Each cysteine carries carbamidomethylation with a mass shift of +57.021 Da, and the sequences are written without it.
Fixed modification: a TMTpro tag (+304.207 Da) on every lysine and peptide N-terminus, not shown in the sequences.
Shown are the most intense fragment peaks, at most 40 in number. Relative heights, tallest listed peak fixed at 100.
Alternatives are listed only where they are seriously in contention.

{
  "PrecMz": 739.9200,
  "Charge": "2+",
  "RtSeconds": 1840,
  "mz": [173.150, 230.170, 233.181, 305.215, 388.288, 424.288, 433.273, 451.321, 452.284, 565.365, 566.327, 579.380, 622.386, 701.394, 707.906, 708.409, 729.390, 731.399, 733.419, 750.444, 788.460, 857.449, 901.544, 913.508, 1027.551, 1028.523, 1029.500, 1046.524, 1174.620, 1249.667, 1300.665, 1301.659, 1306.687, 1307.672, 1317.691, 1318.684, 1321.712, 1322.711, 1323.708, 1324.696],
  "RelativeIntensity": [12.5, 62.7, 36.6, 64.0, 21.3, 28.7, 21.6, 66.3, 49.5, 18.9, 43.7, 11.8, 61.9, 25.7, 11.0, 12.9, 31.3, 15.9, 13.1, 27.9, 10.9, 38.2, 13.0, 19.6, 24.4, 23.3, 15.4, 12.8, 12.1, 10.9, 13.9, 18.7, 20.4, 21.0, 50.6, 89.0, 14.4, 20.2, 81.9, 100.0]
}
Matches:
1. FNYQGNK | very strong, 99%
Modified residues: only the fixed ones; Elemental formula: C55[13C]14H105N13[15N]4O18; Calculated monoisotopic mass: 1477.8175 Da; Mass error: +5.4 ppm; Backbone bonds with an ion: 6 of 6; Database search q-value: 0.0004
Fragment annotation:
451.321  y1
305.215  cleaved tag
622.386  y3
452.284  b1
566.327  b2
857.449  b4
729.390  b3
424.288  a1
750.444  y4
701.394  a3
1027.551  y6
1028.523  b6
913.508  y5
565.365  y2
731.399  prec-NH3 2+
733.419  y4-NH3

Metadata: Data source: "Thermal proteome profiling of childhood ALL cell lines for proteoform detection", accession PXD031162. The sample was prepared from Homo sapiens. Recorded for this sample: material: cells; health: childhood B cell precursor acute lymphoblastic leukemia; extract: soluble protein after heat treatment; fraction: 56. Protein digestion was performed with trypsin. Fragmentation by HCD; spectra measured on Q Exactive HF.